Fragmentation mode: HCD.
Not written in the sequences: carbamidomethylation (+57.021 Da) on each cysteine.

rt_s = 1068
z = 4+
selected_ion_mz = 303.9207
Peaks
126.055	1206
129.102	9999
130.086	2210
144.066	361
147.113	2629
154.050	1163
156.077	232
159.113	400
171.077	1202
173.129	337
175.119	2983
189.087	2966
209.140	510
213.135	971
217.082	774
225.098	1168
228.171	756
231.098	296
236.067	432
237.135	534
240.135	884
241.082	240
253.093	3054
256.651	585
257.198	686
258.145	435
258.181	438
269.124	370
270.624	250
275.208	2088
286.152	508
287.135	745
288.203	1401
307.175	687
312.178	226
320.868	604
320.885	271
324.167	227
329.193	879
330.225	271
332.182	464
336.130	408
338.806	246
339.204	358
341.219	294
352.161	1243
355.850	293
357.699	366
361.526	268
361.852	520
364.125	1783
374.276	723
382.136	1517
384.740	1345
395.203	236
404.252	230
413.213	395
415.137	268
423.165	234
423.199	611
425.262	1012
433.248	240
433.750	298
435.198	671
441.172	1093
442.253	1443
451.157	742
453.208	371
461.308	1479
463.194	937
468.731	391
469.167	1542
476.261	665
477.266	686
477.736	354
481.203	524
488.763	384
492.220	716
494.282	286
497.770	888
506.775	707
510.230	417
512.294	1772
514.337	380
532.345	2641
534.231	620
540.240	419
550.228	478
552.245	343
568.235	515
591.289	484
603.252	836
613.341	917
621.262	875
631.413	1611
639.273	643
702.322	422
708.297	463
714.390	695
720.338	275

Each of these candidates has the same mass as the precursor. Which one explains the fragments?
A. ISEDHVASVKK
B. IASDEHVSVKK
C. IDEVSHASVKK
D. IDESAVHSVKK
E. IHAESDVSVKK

A, which is ISEDHVASVKK.

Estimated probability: 99%
Marked peaks: 129.10 y1-H2O | 130.09 y1-NH3 | 147.11 y1 | 173.13 a2 | 240.14 internal VAS-H2O | 257.20 y2-H2O | 258.15 internal VAS | 258.18 y2-NH3 | 275.21 y2 | 352.16 internal DHV | 364.13 internal EDH-H2O | 374.28 y3 | 382.14 internal EDH | 384.74 y7++ | 395.20 internal HVAS | 423.20 internal DHVA | 433.25 y8-H2O++ | 442.25 y8++ | 461.31 y4 | 469.17 internal SEDH | 481.20 internal EDHV | 497.77 y9-H2O++ | 506.78 y9++ | 514.34 y5-H2O | 532.35 y5 | 631.41 y6